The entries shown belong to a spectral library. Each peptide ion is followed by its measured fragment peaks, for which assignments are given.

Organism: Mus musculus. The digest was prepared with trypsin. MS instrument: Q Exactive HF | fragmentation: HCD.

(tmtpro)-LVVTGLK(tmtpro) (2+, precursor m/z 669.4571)
(110.072, 38) (173.150, 16) (175.119, 53) (179.170, 38)
(230.171, 178) (232.177, 104) (233.181, 154) (233.187, 31)
(303.178, 43) (304.231, 29) (305.215, 358)[intact tag] (328.237, 16)
(371.230, 15)[internal-VTGL] (388.288, 63) (390.304, 304)[a1] (417.297, 31)
(418.299, 1000)[b1] (451.321, 439)[y1] (460.290, 34) (489.373, 102)[a2]
(490.301, 15) (516.365, 26) (517.368, 846)[b2] (561.339, 43)
(563.340, 29) (564.405, 140)[y2] (588.442, 70)[a3] (616.437, 504)[b3]
(620.424, 15) (621.427, 443)[y3] (660.408, 32) (673.459, 50)
(673.493, 18) (689.489, 17)[a4] (699.475, 31)[b4-H2O] (704.465, 28)[y4-H2O]
(717.485, 274)[b4] (721.472, 42) (722.476, 629)[y4] (756.496, 58)[b5-H2O]
(759.475, 30) (774.507, 277)[b5] (803.533, 25)[y5-H2O] (821.545, 360)[y5]
(859.598, 61)[a6] (887.591, 218)[b6] (905.603, 25) (920.613, 309)[y6]
(944.590, 15) (1033.699, 102) (1105.733, 56) (1108.740, 37)
(1158.759, 28) (1159.756, 47) (1175.778, 61) (1176.771, 444)
(1177.769, 513) (1179.639, 15) (1180.644, 33) (1180.780, 143)
(1181.648, 45) (1181.782, 163) (1182.659, 51) (1182.786, 197)
Est. probability: 99%